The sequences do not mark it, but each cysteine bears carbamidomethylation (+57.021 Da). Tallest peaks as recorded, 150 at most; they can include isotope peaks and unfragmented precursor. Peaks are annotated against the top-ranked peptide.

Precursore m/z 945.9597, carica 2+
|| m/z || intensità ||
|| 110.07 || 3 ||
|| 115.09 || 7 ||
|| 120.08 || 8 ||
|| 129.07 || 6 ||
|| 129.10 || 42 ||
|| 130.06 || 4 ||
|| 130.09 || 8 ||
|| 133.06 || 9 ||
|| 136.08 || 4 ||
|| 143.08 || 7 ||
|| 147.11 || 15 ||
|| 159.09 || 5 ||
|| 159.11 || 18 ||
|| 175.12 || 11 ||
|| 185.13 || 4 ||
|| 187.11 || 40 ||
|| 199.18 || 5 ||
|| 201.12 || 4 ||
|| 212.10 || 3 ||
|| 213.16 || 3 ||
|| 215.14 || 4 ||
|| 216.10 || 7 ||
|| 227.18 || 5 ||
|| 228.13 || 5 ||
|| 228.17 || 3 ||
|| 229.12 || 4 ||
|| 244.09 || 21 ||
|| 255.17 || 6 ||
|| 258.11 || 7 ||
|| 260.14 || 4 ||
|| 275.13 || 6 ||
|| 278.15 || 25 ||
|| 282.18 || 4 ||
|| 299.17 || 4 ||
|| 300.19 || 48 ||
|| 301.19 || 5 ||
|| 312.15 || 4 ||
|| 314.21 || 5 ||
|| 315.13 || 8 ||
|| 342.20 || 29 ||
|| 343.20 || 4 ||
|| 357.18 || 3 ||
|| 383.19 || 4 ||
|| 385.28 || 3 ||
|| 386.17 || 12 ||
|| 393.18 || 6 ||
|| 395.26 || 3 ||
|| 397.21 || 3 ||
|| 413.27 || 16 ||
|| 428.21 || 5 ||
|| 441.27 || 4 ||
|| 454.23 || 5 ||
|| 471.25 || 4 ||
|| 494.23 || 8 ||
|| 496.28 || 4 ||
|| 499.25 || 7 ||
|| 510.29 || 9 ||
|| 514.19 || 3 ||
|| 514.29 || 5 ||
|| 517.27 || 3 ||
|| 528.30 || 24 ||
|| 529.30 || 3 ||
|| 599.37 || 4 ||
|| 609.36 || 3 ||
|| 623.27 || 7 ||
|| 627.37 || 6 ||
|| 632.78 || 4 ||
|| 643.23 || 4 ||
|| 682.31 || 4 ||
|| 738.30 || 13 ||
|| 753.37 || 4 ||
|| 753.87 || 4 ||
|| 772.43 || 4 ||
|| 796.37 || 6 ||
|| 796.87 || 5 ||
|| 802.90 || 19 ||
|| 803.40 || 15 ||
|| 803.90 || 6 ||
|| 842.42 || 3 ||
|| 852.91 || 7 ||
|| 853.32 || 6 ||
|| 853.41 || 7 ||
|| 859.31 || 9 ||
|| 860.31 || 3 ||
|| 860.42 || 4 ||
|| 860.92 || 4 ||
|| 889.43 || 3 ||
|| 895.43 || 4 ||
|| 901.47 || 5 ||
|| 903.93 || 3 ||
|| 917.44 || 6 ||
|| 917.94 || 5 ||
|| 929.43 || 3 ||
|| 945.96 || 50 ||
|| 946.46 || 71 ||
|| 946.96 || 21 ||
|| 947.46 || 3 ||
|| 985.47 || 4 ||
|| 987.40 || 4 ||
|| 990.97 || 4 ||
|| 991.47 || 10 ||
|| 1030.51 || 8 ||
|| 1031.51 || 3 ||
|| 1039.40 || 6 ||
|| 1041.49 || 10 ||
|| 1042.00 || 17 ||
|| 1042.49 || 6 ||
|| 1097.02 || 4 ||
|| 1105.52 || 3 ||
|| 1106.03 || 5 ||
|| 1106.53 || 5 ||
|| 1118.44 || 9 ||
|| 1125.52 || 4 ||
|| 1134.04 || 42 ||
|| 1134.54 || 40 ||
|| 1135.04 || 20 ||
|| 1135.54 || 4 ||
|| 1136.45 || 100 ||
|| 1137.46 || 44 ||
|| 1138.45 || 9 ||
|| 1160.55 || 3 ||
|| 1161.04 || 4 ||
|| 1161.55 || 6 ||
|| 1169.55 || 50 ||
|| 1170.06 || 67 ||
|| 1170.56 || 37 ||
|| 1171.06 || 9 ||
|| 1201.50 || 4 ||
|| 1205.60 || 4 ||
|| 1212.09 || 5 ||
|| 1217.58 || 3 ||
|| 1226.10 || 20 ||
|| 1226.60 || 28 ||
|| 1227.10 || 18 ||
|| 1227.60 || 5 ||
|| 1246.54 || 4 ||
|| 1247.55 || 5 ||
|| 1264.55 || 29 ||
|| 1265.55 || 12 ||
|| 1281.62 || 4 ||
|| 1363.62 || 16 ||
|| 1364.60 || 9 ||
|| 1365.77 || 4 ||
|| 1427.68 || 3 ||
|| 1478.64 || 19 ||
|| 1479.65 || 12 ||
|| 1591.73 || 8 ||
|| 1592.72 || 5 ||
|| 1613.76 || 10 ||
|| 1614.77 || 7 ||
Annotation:
y1-H2O	129.10
y1-NH3	130.09
y1	147.11
W immonium	159.09
a2	159.11
b2	187.11
int LL-CO	199.18
int LD-CO	201.12
int VL	213.16
int LL	227.18
int VK	228.17
int LD	229.12
y2-H2O	260.14
y2	278.15
b3-H2O	282.18
b3	300.19
b3 M+1	301.19
int LLD	342.20
int LLD M+1	343.20
a4	385.28
y3	393.18
b4-H2O	395.26
b4	413.27
int VLLD	441.27
y4	494.23
b5-H2O	510.29
int PWDD	514.19
b5	528.30
b5 M+1	529.30
a6	599.37
b6-H2O	609.36
y5	623.27
b6	627.37
y10^2	632.78
int PWDDE	643.23
y11^2	682.31
y6	738.30
y13^2	796.37
y13^2 M+1	796.87
y14^2	852.91
y7	853.32
y14^2 M+1	853.41
precursor^2	945.96
precursor^2 M+1	946.46
precursor^2 M+2	946.96
precursor^2 M+3	947.46
y8	1039.40
y9-H2O	1118.44
y9	1136.45
y9 M+1	1137.46
y9 M+2	1138.45
y10-H2O	1246.54
y10-H2O M+1	1247.55
y10	1264.55
y10 M+1	1265.55
y11	1363.62
y12	1478.64
y12 M+1	1479.65
y13	1591.73
b14	1613.76
b14 M+1	1614.77
Leading candidate: SVLLDVKPWDDETDMK
Reliability: 0.99
Modified residues: none | Chemical formula: C83H131N19O29S | Error: -1.7 ppm | Explained intensity: 52% | Backbone bonds with an ion: 14 of 15 | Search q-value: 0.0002

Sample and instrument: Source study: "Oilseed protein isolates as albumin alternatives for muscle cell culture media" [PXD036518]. Conditions of this sample: organism: Glycine max; material: soybean protein isolate; extract: alkaline extraction, acid precipitation, soluble at pH 7.2, ultrafiltration 3 kDa. Enzyme: trypsin. Acquisition details: instrument Orbitrap Exploris 480, fragmentation HCD.